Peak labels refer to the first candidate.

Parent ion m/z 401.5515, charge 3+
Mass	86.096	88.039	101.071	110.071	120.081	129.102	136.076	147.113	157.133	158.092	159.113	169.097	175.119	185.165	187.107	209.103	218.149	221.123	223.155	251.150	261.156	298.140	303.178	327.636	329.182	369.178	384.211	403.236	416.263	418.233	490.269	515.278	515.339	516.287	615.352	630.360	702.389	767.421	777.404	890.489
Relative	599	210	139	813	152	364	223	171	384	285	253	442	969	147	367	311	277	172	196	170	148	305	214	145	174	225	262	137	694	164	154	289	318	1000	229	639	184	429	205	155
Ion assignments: y1 +R 175.119, y2 +Q 303.178, y3 +L 416.263, y4 +V 515.339, y5 +D 630.360, y6 +H 767.421, y6 2+ 384.211, a2 158.092, internal AH 209.103, internal HL-CO 223.155, internal HL 251.150, immonium L/I 86.096, immonium D 88.039, immonium Q 101.071, immonium H 110.071
Candidate sequences: {"NAHLHDVLQR": "99%"}
PTMs: none | Chemical formula: C51H83N19O15 | Monoisotopic mass: 1201.6316 Da | Precursor mass error: +0.9 ppm | Share of listed intensity explained: 49% | Cleavages seen: 6 of 9 | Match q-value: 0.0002 | Protein match: Uncharacterized protein (TGME49_313480, S8ERD7) | Species: Toxoplasma gondii

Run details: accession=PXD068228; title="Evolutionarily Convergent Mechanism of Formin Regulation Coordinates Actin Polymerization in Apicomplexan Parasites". Sample source (organism): Toxoplasma gondii ME49. The sample: strain: ME49; extract: in-gel tryptic digest. Enzyme used for proteolysis: trypsin. The data come from Orbitrap Eclipse.